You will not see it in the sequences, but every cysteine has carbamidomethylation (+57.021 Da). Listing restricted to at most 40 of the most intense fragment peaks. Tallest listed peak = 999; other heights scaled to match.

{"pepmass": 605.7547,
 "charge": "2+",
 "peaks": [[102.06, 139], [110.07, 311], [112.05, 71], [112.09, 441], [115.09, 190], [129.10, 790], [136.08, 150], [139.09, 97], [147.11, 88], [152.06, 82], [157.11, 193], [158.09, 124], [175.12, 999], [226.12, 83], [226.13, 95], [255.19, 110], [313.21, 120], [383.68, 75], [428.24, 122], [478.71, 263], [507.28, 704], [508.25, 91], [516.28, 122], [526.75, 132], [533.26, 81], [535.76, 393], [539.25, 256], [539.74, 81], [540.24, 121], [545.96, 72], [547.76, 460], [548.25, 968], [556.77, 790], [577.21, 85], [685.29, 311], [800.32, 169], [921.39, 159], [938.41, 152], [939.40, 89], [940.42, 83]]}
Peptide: RRDS(+79.97)YYDR
Probability correct: 0.99
Elemental formula: C47H72N17O19P; Calculated mass: 1209.4928 Da; Error: +1.7 ppm; Matched intensity: 42%; From protein: Transformer-2 protein homolog alpha (TRA2A, Q13595); Location: 233-240; Taxon: Homo sapiens; Measured neutral mass: 1209.495 Da
Assigned peaks: immonium R-NH3 at 112.09; immonium Y at 136.08; y1-H2O at 157.11; y1-NH3 at 158.09; y1 at 175.12; b2 at 313.21; b3 at 428.24; y7-H3PO4(2+) at 478.71; p-H3PO4(2+) at 556.77; b4-H2O at 577.21; y5-H3PO4 at 685.29; y6-H3PO4 at 800.32; b6 at 921.39; b7-H3PO4 at 938.41; b7-H3PO4 isotope at 939.40

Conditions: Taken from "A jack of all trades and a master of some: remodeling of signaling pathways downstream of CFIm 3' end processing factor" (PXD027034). Sample species: Homo sapiens. Experimental condition: material: cultured cells (cell line). Measurements were performed with Q Exactive HF as the instrument.